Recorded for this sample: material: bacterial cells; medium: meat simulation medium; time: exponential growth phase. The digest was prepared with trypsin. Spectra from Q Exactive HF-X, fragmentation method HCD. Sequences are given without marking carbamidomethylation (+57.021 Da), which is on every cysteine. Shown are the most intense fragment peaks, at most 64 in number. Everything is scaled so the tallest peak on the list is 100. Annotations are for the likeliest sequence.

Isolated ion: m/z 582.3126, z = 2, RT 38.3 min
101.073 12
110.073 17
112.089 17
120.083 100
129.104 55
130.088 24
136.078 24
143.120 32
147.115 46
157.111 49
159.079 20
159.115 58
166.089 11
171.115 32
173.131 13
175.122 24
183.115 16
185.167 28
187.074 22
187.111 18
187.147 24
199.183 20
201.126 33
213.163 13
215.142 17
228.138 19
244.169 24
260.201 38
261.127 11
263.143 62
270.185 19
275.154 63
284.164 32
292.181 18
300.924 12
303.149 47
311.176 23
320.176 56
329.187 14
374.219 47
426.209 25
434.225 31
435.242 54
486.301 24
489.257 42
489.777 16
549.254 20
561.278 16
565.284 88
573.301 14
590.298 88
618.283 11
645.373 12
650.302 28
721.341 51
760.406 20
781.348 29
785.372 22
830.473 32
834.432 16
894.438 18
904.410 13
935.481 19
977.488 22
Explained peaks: 120.08: Imm-F | 129.10: y1-H2O | 130.09: y1-NH3 | 147.12: y1 | 159.08: a2 | 187.07: b2 | 260.20: y2 | 486.30: y4 | 573.30: parent-H2O²⁺ | 830.47: y7 | 904.41: b8
Proposed sequence: DAFSKEPELK
Probability correct: 0.70